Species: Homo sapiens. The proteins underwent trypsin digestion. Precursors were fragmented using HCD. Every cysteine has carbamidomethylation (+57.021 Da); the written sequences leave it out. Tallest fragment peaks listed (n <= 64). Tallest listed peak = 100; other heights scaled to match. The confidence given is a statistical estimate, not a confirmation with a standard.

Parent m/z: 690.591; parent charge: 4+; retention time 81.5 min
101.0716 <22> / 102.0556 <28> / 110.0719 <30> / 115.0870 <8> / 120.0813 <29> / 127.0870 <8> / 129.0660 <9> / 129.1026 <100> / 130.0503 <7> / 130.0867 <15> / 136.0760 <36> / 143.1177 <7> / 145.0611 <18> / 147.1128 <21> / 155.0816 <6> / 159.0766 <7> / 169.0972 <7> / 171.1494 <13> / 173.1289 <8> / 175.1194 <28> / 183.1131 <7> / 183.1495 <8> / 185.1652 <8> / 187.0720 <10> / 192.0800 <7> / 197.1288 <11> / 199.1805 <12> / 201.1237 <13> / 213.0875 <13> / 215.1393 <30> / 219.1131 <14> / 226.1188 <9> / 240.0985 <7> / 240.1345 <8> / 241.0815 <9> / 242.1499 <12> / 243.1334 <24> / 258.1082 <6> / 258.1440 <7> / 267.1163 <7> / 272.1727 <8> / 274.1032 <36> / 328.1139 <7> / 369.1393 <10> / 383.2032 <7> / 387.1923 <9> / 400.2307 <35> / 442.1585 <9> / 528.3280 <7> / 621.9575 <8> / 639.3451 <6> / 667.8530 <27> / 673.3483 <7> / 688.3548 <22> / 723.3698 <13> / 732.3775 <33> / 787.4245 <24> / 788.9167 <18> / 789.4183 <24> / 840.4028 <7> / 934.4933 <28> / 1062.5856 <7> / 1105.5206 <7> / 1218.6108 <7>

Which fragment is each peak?
y1: 175.1194
y4: 400.2307
y5: 528.3280
y6: 688.3548
y7: 787.4245
y8: 934.4933
y9: 1062.5856
y12 2+: 639.3451
y13 2+: 667.8530
y14 2+: 732.3775
y15 2+: 788.9167
b2: 145.0611
b3: 274.1032
b4: 387.1923
y4-NH3: 383.2032
y14-H2O 2+: 723.3698
internal PGA: 226.1188
internal PDD: 328.1139
internal PDDN: 442.1585
Imm-Q: 101.0716
Imm-E: 102.0556
Imm-F: 120.0813
y15 2+ iso1: 789.4183

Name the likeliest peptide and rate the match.
SGELQGGPDDNLIEGGGTKFVCKPGAR
Reliability: 0.99
Other contenders: -

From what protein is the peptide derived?
Exocyst complex component 4 (EXOC4, Q96A65), residues 468 to 494.